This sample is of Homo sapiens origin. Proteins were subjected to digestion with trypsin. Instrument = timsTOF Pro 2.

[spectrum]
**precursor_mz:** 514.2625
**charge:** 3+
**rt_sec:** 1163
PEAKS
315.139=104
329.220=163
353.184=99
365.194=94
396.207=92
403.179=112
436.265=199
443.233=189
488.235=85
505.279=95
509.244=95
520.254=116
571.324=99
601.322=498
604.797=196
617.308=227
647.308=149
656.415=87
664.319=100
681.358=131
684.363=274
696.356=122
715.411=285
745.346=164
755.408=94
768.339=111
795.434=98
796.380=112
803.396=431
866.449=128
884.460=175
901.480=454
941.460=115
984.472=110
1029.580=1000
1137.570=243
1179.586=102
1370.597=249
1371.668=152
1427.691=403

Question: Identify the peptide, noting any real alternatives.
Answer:
#1 LGHGVHHGVNEAWK | 0.99

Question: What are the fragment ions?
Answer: b6 = 601.322, y7 = 803.396, y13 = 1427.691, b11 = 1137.570, y11^2 = 617.308, b12^2 = 604.797, y5 = 647.308, b4 = 365.194